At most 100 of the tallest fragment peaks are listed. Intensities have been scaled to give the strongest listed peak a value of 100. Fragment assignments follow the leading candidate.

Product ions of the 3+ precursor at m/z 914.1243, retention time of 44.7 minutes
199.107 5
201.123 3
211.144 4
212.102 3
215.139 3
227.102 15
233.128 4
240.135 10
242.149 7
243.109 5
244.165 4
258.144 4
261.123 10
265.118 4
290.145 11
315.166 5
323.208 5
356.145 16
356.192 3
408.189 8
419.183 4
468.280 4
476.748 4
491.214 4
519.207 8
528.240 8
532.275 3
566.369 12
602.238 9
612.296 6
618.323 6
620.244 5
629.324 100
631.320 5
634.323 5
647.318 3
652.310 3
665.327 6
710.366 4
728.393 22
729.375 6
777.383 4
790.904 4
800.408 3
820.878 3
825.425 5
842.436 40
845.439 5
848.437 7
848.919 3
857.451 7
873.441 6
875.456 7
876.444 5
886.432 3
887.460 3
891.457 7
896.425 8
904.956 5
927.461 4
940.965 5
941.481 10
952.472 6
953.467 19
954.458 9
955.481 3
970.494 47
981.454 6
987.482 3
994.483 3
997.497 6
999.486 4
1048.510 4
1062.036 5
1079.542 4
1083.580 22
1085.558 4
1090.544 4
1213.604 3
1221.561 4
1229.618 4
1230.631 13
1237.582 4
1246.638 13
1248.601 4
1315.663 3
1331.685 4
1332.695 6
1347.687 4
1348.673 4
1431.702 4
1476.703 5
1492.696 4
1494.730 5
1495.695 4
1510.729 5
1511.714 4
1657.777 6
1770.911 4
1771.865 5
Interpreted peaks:
mz,ion
290.145,y2 +DR
419.183,y3 +E
532.275,y4 +L
629.324,y5 +P
315.166,y5 2+
728.393,y6 +V
842.436,y7 +N
970.494,y8 +Q
1083.580,y9 +I
1230.631,y10 +F
1331.685,y11 +T
258.144,b2 +EK
665.327,b5 +PYF
891.457,b7 +P(+15.99)I
1510.729,b12
1657.777,b13 +F
612.296,y5-NH3
356.192,y6-NH3 2+
952.472,y8-H2O
953.467,y8-NH3
476.748,y8-H2O 2+
1213.604,y10-NH3
240.135,b2-H2O
647.318,b5-H2O
873.441,b7-H2O
1492.696,b12-H2O
820.878,b13-NH3 2+
940.965,b15-H2O 2+
199.107,PE-CO internal
211.144,IP internal
227.102,PE internal
233.128,PY-CO internal
242.149,IQ internal
243.109,QN internal
261.123,PY internal
265.118,YT internal
356.145,PEE internal
408.189,PYF internal
519.207,PEEY internal
634.323,PYFP(+15.99)I internal
1332.695,y11 13C
Possible identities:
  EKPYFP(+15.99)IPEEYTFIQNVPLEDR [long shot]
  EKPYFPIP(+15.99)EEYTFIQNVPLEDR [long shot]
Positional isomers that this scan does not fully resolve.

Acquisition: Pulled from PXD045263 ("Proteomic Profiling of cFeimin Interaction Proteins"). The origin of the sample is Homo sapiens. Sample conditions: strain: HSkMC; material: skeletal muscle cells; genotype: overexpression of Flag-tagged cFeimin; treatment: adenoviral infection; bait Flag-cFeimin; time: 48 h differentiation; extract: anti-Flag (DYKDDDK) agarose pull-down; fraction: gel region 75-150 kDa. Enzymatic digestion was performed using trypsin. Acquisition details: instrument Orbitrap Fusion, fragmentation HCD.